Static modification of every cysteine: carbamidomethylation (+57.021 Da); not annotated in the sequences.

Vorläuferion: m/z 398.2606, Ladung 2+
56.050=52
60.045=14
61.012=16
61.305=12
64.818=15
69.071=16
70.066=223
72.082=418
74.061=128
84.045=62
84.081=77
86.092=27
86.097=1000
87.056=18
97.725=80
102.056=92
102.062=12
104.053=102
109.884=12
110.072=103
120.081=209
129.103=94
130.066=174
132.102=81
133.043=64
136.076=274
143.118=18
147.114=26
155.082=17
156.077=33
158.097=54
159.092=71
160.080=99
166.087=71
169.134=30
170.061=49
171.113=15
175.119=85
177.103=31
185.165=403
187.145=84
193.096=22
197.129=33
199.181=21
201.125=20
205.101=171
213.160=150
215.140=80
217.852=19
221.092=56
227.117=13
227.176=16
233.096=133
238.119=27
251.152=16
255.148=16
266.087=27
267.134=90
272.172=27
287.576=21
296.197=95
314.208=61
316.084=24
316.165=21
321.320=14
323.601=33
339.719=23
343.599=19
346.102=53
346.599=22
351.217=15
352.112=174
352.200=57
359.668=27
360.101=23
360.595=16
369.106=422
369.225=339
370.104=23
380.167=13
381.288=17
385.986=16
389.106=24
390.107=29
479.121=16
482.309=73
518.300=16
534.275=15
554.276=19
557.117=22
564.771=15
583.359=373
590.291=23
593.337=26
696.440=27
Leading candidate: VLTIPPR (prob. 0.99)
Mods: none | Molecular formula: C37H66N10O9 | Monoisotopic mass: 794.5014 Da | Explained intensity: 49% | Bonds covered: 6 of 6 | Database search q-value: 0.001 | Cleavage: one end was not made by the enzyme | Residues whose order the peaks leave open: none
Interpreted peaks: {"175.12": "y1+ +R", "272.17": "y2+ +P", "369.23": "y3+ +P", "482.31": "y4+ +I", "583.36": "y5+ +T", "696.44": "y6+ +L", "213.16": "b2+ +VL", "314.21": "b3+ +T", "255.15": "y2-NH3+", "351.22": "y3-H2O+", "352.20": "y3-NH3+", "339.72": "y6-H2O++", "296.20": "b3-H2O+", "185.17": "a2+", "187.15": "int. LT-CO", "197.13": "int. LT-H2O", "215.14": "int. LT", "70.07": "Imm-P", "72.08": "Imm-V", "74.06": "Imm-T", "86.10": "Imm-L/I"}

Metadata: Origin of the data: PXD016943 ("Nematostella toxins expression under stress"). Source organism: Nematostella vectensis. Conditions of this sample: material: whole polyps (3 females pooled); strain: North Carolina population; treatment: control (20 °C, normal conditions). Digestion was done with trypsin. Tandem mass spectra were obtained on Q Exactive by means of HCD fragmentation.